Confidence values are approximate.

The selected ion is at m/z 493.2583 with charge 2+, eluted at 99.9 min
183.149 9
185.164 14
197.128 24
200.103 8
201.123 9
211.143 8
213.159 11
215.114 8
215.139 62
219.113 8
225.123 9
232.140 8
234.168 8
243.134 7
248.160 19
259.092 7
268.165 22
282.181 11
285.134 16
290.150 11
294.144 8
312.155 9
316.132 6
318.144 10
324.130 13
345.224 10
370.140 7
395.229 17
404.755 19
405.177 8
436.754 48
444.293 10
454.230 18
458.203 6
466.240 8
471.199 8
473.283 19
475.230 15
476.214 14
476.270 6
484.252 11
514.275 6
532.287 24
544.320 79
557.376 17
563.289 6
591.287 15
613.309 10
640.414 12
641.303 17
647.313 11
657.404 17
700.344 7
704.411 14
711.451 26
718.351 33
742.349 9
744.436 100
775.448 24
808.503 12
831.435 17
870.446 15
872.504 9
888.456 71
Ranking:
1. PGLADHFTK (near certain)
Mods: none
Formula: C45H68N12O13
Precursor error: -0.8 ppm
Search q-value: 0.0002
Source protein: Protoporphyrinogen oxidase, putative (CT1898, Q8KB91)
Location: 249-257
Protein's organism: Chlorobaculum tepidum
Peptide ends: one end was not made by the enzyme
Residues the ladder does not order: T8-K9
Annotated peaks: y2 at 248.160; y3 at 395.229; y4 at 532.287; y5 at 647.313; y6 at 718.351; y7 at 831.435; y8 at 888.456; b3 at 268.165; b5 at 454.230; b6 at 591.287; y4-H2O at 514.275; y6-H2O at 700.344; y8-H2O at 870.446; a6 at 563.289; precursor-H2O++ at 484.252; ADH internal at 324.130; ADHF internal at 471.199

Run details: Species of origin: Chlorobaculum tepidum TLS. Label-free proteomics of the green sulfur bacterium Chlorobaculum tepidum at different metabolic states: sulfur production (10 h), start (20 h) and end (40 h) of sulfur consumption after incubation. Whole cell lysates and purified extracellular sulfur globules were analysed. Experimental condition: material: whole cell lysate; time: 20 hours post incubation. Cleaved with trypsin. Ions fragmented via HCD.